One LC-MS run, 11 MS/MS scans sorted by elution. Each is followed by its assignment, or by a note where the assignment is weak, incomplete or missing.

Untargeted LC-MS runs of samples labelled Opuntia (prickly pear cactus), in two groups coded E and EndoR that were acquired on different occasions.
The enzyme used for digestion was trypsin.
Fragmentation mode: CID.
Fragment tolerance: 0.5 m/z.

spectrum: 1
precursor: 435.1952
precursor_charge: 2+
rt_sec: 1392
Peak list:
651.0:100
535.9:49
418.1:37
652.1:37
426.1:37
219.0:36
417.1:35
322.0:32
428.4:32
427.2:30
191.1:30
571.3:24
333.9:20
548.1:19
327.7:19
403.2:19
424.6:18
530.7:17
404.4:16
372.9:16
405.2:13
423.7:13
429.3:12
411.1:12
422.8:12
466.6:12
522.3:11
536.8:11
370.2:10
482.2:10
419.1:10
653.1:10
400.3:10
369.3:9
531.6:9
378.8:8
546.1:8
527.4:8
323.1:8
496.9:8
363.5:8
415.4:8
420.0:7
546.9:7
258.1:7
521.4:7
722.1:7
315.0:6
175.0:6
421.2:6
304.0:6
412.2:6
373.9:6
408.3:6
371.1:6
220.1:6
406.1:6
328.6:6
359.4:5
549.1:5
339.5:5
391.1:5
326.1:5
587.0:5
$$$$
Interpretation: FADVDM[Oxidation]R, 60%
Measured neutral mass: 868.376 Da
Fragment ions:
175.0,y1+
191.1,a2+
219.0,b2+
304.0,y2-H2O+
322.0,y2+
326.1,y5++
333.9,b3+
426.1,precursor-H2O++
548.1,b5+
549.1,b5+ isotope
651.0,y5+
652.1,y5+ isotope
722.1,y6+

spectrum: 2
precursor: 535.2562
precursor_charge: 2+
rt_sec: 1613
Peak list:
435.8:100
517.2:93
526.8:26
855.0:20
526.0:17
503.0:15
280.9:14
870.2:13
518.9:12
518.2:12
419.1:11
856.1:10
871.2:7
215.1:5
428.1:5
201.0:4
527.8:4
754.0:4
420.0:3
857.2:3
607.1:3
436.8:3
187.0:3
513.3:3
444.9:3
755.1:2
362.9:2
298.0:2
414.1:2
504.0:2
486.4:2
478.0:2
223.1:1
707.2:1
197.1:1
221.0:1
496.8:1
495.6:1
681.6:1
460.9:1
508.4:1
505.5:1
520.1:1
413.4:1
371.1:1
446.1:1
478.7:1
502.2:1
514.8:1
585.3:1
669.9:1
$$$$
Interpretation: ITTFEDSEK, 45%; LTTFEDSEK, 45%
Measured neutral mass: 1068.498 Da
Fragment ions for the first candidate:
187.0,a2+
215.1,b2+
298.0,b3-H2O+
362.9,y3+
419.1,y7-H2O++
428.1,y7++
444.9,b4-H2O+
526.0,precursor-H2O++
607.1,y5+
754.0,y6+
855.0,y7+
856.1,y7+ isotope

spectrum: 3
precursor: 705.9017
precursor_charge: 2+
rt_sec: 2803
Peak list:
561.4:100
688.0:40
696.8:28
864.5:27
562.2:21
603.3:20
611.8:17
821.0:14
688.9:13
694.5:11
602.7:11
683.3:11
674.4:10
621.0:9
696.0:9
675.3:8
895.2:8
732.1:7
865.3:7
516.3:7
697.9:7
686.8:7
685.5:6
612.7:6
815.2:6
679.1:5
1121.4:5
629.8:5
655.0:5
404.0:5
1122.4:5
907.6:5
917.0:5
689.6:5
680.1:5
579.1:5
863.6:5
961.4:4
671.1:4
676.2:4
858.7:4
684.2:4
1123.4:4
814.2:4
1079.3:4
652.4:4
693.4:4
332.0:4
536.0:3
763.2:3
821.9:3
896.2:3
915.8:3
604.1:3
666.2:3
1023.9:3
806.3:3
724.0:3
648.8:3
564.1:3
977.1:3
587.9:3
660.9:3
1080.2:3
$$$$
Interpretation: not identified
Measured neutral mass: 1409.789 Da

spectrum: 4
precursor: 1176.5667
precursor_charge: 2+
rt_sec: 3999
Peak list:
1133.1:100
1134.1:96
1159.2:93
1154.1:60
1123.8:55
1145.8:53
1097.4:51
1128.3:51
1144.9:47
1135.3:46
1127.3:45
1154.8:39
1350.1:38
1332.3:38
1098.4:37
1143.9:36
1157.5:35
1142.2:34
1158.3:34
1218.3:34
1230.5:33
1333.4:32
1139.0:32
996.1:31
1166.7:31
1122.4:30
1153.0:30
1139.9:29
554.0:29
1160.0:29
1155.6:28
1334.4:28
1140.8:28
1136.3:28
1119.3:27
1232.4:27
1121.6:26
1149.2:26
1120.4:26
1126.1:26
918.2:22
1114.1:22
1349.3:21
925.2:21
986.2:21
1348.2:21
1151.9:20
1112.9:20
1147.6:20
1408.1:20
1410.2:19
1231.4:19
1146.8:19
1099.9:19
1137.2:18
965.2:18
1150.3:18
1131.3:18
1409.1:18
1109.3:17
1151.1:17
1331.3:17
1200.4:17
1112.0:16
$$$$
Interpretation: unassigned
Measured neutral mass: 2351.119 Da

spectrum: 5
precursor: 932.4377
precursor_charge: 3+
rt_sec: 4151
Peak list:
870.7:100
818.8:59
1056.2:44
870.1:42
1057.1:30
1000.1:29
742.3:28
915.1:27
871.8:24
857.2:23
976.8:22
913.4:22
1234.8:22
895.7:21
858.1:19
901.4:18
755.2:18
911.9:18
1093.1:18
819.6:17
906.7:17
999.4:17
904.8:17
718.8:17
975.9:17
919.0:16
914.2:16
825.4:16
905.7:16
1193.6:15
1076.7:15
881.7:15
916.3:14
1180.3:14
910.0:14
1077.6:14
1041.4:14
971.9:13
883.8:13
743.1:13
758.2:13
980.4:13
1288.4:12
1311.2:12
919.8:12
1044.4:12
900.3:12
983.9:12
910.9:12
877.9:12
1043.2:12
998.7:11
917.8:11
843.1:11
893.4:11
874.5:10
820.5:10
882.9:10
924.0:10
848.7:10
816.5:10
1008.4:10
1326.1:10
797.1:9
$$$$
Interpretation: LDVPDAWQMPQGGIDEGEDPQSAAIR, 70%
Measured neutral mass: 2794.291 Da
Fragment ions:
742.3,y7+
743.1,y7+ isotope
857.2,y8+
870.7,y17++
1000.1,y19++
1043.2,y10+
1056.2,b9+
1057.1,b9+ isotope
1093.1,y20++
1234.8,y23++
1311.2,b25++

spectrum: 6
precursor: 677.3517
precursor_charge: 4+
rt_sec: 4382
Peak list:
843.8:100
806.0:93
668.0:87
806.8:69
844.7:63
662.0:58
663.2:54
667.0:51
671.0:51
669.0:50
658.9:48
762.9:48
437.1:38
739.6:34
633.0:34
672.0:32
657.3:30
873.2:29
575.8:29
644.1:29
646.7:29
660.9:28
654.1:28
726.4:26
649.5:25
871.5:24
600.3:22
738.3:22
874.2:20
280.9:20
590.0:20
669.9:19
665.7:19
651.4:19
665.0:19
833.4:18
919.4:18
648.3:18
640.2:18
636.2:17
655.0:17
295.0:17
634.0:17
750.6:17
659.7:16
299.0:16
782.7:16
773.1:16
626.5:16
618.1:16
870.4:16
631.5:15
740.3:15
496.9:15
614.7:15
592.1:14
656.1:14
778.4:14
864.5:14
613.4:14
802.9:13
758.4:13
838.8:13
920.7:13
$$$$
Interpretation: none found
Measured neutral mass: 2705.378 Da

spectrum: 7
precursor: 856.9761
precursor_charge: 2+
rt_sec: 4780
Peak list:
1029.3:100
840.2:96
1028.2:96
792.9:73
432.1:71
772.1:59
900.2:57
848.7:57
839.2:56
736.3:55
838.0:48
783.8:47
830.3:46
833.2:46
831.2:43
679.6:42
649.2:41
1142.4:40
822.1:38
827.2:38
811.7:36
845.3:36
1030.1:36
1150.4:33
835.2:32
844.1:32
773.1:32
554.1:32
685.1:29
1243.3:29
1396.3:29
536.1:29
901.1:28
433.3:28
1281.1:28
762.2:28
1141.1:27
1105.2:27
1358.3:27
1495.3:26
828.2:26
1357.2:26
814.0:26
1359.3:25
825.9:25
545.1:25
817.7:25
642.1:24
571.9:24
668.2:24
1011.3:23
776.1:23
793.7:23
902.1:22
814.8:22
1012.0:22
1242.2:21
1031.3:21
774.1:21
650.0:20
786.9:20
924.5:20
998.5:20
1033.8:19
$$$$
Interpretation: unidentified
Measured neutral mass: 1711.938 Da

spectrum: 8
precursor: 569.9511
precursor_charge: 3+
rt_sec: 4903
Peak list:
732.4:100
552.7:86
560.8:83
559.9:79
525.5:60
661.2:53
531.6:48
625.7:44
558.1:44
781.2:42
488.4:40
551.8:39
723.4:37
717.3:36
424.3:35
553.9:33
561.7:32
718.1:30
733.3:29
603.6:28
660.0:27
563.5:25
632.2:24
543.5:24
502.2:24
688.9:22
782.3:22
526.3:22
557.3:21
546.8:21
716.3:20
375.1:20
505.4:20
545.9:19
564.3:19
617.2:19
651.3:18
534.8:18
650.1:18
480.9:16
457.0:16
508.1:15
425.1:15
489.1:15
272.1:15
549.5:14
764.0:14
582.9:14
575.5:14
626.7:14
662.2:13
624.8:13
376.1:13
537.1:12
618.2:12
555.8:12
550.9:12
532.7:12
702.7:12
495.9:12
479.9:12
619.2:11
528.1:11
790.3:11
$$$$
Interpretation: not identified
Measured neutral mass: 1706.831 Da

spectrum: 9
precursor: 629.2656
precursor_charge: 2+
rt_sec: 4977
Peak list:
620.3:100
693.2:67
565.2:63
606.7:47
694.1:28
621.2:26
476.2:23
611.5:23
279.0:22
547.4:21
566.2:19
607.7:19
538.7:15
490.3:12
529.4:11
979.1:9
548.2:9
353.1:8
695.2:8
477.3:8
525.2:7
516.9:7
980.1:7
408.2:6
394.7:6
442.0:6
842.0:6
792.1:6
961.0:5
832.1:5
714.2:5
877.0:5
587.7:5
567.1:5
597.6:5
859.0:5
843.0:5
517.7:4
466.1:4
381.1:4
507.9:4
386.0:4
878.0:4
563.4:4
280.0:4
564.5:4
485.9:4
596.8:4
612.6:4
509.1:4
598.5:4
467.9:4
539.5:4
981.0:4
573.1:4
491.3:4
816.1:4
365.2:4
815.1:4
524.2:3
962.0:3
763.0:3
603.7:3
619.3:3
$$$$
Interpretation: none found
Measured neutral mass: 1256.517 Da

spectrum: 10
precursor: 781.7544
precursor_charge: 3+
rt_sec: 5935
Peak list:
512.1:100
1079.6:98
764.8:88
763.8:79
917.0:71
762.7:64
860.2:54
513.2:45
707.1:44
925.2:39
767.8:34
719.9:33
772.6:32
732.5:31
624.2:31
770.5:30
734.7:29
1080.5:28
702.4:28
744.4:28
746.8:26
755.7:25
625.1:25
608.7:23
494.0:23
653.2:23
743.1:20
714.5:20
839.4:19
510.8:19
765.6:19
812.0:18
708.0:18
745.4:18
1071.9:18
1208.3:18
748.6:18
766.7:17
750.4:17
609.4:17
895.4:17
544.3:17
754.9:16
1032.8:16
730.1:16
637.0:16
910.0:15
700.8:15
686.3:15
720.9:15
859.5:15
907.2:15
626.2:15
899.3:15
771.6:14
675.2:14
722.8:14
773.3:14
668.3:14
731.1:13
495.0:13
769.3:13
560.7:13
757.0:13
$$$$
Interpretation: no confident match
Measured neutral mass: 2342.241 Da

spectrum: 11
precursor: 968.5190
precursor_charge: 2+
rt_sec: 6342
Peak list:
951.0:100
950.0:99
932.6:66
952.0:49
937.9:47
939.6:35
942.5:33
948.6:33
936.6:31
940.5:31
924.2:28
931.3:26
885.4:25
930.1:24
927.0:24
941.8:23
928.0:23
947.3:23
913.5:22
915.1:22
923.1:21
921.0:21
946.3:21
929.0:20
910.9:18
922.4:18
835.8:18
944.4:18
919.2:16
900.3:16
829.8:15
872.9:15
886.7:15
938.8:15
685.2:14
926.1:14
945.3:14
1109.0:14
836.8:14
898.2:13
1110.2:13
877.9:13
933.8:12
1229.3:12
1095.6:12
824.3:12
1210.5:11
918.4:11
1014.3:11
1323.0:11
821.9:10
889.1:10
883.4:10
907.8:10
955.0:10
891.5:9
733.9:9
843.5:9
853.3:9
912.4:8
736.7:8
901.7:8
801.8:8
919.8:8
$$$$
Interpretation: not identified
Measured neutral mass: 1935.023 Da